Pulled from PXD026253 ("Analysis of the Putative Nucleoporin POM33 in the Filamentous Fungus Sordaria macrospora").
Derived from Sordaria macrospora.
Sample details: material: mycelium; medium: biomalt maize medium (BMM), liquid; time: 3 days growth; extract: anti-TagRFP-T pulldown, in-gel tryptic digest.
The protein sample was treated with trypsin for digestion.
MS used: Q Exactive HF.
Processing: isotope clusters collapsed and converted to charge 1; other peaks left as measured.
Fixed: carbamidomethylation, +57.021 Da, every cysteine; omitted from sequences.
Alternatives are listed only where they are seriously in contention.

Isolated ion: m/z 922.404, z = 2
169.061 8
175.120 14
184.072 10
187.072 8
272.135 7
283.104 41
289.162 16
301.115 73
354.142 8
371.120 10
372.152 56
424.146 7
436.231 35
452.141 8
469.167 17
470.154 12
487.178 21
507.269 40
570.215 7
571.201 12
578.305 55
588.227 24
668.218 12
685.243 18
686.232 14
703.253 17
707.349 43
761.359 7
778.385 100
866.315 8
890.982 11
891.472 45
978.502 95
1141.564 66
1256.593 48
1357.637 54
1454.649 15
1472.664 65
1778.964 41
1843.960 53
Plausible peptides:
- ESEQS(fo)NYSM(ox)HPVVHR, probability 20%
- ES(fo)EQSNYSM(ox)HPVVHR, probability 15%
Measured neutral mass: 1842.793 Da
Identified fragments (top candidate):
175.120 y_1
487.178 internal EQS(fo)N
571.201 b_5-H2O
685.243 b_6-H2O
686.232 b_6-NH3
703.253 b_6
866.315 b_7
891.472 y_7
978.502 y_8
1141.564 y_9